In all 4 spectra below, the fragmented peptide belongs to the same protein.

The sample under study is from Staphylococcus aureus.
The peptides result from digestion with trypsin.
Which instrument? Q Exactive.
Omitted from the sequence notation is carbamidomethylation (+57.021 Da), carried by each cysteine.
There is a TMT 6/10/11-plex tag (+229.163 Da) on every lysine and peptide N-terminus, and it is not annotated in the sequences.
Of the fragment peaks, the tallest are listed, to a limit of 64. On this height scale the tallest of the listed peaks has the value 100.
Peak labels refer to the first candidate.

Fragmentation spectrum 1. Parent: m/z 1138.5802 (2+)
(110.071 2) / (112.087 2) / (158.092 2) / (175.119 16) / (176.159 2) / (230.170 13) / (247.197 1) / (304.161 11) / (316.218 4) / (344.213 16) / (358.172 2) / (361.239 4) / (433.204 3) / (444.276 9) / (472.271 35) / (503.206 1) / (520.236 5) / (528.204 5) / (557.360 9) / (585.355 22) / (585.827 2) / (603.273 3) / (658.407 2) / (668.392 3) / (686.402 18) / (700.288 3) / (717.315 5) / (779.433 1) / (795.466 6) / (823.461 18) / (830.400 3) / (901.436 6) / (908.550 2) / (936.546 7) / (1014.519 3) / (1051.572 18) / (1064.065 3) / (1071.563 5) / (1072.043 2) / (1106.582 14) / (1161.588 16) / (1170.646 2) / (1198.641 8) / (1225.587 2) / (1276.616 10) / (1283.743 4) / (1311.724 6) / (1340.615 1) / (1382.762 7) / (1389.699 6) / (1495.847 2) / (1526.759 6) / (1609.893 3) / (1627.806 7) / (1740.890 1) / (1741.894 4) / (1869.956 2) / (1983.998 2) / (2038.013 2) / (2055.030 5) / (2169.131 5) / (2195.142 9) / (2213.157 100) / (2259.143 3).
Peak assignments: 175.12 (y1+); 304.16 (y2+); 433.20 (y3+); 520.24 (y4+); 1225.59 (y10+); 1340.62 (y11+); 344.21 (b1+); 472.27 (b2+); 585.36 (b3+); 686.40 (b4+); 823.46 (b5+); 936.55 (b6+); 1051.57 (b7+); 1198.64 (b8+); 1311.72 (b9+); 1382.76 (b10+); 1495.85 (b11+); 1609.89 (b12+); 158.09 (y1-NH3+); 503.21 (y4-NH3+); 603.27 (y5-CH4SO+); 717.32 (y6-CH4SO+); 830.40 (y7-CH4SO+); 901.44 (y8-CH4SO+); 1014.52 (y9-CH4SO+); 1161.59 (y10-CH4SO+); 1276.62 (y11-CH4SO+); 1389.70 (y12-CH4SO+); 1526.76 (y13-CH4SO+); 1627.81 (y14-CH4SO+); 1740.89 (y15-CH4SO+); 668.39 (b4-H2O+); 316.22 (a1+); 444.28 (a2+); 557.36 (a3+); 658.41 (a4+); 795.47 (a5+); 908.55 (a6+); 1170.65 (a8+); 1106.58 (prec-CH4SO++); 110.07 (imm(H)); 112.09 (imm(R-NH3)); 230.17 (cleaved tag)
Best match: NQITHIDFLAINM[+15.9949]SEER
Confidence: confident, 99%
Not ruled out: nothing close

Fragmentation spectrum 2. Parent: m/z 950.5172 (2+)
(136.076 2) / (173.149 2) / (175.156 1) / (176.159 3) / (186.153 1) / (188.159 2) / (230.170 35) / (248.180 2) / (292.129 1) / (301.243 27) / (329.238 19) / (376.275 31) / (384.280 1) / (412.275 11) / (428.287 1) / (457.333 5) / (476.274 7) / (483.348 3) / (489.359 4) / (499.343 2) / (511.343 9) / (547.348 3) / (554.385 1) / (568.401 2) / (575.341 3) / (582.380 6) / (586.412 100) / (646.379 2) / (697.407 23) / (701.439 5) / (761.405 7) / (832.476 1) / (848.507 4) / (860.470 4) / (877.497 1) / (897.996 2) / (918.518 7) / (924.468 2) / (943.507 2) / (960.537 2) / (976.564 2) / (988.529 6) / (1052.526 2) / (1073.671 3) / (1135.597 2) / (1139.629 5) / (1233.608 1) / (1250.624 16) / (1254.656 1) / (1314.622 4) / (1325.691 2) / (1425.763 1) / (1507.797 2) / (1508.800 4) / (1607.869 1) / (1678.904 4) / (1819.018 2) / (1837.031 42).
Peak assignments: 376.28 (y1+); 489.36 (y2+); 586.41 (y3+); 701.44 (y4+); 848.51 (y5+); 976.56 (y6+); 1139.63 (y7+); 1254.66 (y8+); 1325.69 (y9+); 329.24 (b1+); 476.27 (b2+); 575.34 (b3+); 646.38 (b4+); 761.41 (b5+); 924.47 (b6+); 1052.53 (b7+); 1314.62 (b9+); 568.40 (y3-H2O+); 1507.80 (y11-CH4SO+); 412.28 (b2-CH4SO+); 511.34 (b3-CH4SO+); 582.38 (b4-CH4SO+); 697.41 (b5-CH4SO+); 860.47 (b6-CH4SO+); 988.53 (b7-CH4SO+); 1135.60 (b8-CH4SO+); 1250.62 (b9-CH4SO+); 301.24 (a1+); 547.35 (a3+); 918.52 (prec-CH4SO++); 292.13 (int YQ); 136.08 (imm(Y)); 230.17 (cleaved tag)
Best match: VM[+15.9949]VADYQFDPLK
Confidence: confident, 99%
Not ruled out: nothing close

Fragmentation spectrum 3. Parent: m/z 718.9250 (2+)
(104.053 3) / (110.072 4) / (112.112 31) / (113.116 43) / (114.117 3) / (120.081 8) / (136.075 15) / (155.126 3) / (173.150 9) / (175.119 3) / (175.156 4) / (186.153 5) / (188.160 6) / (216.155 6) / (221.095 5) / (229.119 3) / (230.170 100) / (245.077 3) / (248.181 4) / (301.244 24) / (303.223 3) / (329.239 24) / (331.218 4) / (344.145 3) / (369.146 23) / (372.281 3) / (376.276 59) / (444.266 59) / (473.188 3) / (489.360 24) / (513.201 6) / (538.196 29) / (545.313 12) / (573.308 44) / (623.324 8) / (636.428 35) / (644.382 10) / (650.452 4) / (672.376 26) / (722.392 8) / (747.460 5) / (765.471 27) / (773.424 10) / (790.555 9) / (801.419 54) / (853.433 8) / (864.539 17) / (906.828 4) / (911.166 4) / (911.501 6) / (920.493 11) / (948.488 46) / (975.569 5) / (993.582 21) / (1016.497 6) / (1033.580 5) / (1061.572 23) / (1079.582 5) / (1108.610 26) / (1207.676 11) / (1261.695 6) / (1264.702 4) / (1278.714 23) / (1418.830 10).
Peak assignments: 376.28 (y1+); 489.36 (y2+); 636.43 (y3+); 765.47 (y4+); 864.54 (y5+); 993.58 (y6+); 1108.61 (y7+); 329.24 (b1+); 444.27 (b2+); 573.31 (b3+); 672.38 (b4+); 801.42 (b5+); 948.49 (b6+); 1061.57 (b7+); 747.46 (y4-H2O+); 975.57 (y6-H2O+); 301.24 (a1+); 545.31 (a3+); 644.38 (a4+); 773.42 (a5+); 920.49 (a6+); 1033.58 (a7+); 229.12 (int EV); 245.08 (int DE); 344.15 (int DEV); 473.19 (int DEVE); 120.08 (imm(F)); 230.17 (cleaved tag)
Best match: VDEVEFIK
Confidence: confident, 99%
Not ruled out: nothing close

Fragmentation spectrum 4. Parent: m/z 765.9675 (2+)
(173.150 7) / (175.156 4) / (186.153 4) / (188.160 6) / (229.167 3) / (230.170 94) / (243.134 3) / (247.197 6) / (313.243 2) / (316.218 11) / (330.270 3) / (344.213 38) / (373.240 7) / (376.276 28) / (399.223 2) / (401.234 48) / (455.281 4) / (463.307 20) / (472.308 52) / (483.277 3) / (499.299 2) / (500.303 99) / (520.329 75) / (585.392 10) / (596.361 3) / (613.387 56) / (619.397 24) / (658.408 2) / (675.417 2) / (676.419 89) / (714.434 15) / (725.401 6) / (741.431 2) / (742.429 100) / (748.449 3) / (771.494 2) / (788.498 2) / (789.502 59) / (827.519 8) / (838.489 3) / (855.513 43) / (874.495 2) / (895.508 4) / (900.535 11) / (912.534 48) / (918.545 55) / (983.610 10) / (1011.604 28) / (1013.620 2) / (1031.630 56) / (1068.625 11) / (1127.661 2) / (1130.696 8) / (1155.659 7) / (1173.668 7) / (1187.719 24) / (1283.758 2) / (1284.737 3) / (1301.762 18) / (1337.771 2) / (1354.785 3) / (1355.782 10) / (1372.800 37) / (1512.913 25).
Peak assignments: 376.28 (y1+); 463.31 (y2+); 520.33 (y3+); 619.40 (y4+); 676.42 (y5+); 789.50 (y6+); 918.55 (y7+); 1031.63 (y8+); 1130.70 (y9+); 1187.72 (y10+); 344.21 (b1+); 401.23 (b2+); 500.30 (b3+); 613.39 (b4+); 742.43 (b5+); 855.51 (b6+); 912.53 (b7+); 1011.60 (b8+); 1068.63 (b9+); 1155.66 (b10+); 658.41 (y5-H2O+); 771.49 (y6-H2O+); 900.54 (y7-H2O+); 1013.62 (y8-H2O+); 483.28 (b3-NH3+); 596.36 (b4-NH3+); 725.40 (b5-NH3+); 838.49 (b6-NH3+); 895.51 (b7-NH3+); 316.22 (a1+); 373.24 (a2+); 472.31 (a3+); 585.39 (a4+); 714.43 (a5+); 827.52 (a6+); 983.61 (a8+); 1127.66 (a10+); 243.13 (int IE); 399.22 (int GVIE); 230.17 (cleaved tag)
Best match: NGVIELGVGSK
Confidence: confident, 99%
Not ruled out: nothing close

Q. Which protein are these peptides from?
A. Large ribosomal subunit protein bL25 (rplY, Q99WA2).

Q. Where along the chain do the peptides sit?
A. VDEVEFIK (43-50), NGVIELGVGSK (58-68), VMVADYQFDPLK (72-83), NQITHIDFLAINMSEER (84-100).

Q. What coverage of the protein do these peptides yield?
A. Sequence coverage: 48/217 residues, 22%.